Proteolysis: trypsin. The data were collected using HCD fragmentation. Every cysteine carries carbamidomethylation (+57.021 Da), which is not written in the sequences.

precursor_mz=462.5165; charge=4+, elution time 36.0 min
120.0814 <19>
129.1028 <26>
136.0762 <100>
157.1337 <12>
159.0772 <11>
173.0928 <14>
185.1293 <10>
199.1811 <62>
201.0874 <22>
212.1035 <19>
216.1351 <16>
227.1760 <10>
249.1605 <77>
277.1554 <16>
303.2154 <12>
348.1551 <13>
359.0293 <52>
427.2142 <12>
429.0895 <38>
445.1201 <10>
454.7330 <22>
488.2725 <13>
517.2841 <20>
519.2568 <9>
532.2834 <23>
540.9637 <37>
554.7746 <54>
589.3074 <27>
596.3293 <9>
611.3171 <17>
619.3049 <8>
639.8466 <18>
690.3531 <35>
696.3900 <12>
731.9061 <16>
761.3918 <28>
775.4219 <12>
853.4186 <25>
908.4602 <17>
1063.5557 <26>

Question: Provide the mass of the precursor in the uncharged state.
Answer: That works out to 1846.037 Da: (m/z − 1.00728) × 4.

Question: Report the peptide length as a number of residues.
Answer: Residues: 18.

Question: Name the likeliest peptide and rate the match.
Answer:
  LIASALSKPLPHQEGASK: 99%

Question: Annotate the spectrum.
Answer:
129.1028,y1-H2O
173.0928,y4-NH3^2
199.1811,a2
216.1351,y2-H2O
227.1760,b2
427.2142,y8^2
488.2725,y14^3
517.2841,y15^3
532.2834,y10^2
540.9637,y16^3
596.3293,y11^2
619.3049,y6
639.8466,y12^2
696.3900,y13^2
731.9061,y14^2
775.4219,y15^2
853.4186,y8
1063.5557,y10

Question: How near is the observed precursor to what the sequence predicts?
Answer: The theoretical m/z is 462.5151, which gives an error of +3.1 ppm.